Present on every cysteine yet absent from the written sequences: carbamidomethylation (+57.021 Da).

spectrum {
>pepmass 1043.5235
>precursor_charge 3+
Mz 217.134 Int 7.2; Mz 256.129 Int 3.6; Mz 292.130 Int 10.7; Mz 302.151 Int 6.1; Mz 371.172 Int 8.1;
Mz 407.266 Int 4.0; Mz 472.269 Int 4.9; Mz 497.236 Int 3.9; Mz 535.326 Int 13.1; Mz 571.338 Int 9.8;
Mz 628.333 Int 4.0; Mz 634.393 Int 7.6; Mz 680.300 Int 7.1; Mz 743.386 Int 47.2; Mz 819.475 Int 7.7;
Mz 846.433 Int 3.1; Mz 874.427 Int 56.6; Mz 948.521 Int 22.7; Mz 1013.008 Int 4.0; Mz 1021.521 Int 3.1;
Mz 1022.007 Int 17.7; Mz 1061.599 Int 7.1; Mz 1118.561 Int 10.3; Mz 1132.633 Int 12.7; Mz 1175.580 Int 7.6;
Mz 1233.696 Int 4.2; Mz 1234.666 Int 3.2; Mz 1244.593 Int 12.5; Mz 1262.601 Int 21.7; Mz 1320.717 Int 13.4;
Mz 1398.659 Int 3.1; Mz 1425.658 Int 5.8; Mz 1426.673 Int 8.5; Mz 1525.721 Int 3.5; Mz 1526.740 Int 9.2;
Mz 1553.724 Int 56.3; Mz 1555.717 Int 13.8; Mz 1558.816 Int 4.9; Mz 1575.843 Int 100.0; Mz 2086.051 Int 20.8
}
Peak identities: 256.129 internal-PGT, 292.130 internal-YQ, 302.151 internal-PFG, 407.266 y3, 472.269 b4, 535.326 y4, 571.338 b5, 634.393 y5, 680.300 internal-PFGSYQ, 743.386 b7, 819.475 y7, 846.433 a8, 874.427 b8, 948.521 y8, 1061.599 y9, 1118.561 b10, 1132.633 y10, 1175.580 b11, 1233.696 y11, 1244.593 b12-H2O, 1262.601 b12, 1320.717 y12, 1425.658 b13, 1426.673 b27-NH3 2+, 1525.721 a14, 1553.724 b14, 1558.816 y15-NH3, 1575.843 y15
Sequence: RAMIVGDMPFGSYQPGTSTAIENAVQFIK
Chance of being right: 99%
Theoretical neutral mass: 3127.5471 Da | Explained intensity: 83% | Cleavages seen: 18 of 28 | Protein: 3-methyl-2-oxobutanoate hydroxymethyltransferase (panB, A0A060HQJ9) | Species: Nitrososphaera viennensis | Measured neutral mass: 3127.549 Da

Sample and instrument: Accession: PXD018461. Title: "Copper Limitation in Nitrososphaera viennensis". The biological source of the sample is Nitrososphaera viennensis EN76. Recorded for this sample: strain: EN76; material: cells; treatment: copper limitation (TETA chelator); time: 13 days; extract: TRIzol protein extract. Proteolytic enzyme: trypsin. Measured on Q Exactive Plus. Fragment m/z values are singly charged equivalents where a charge could be assigned, and as recorded otherwise.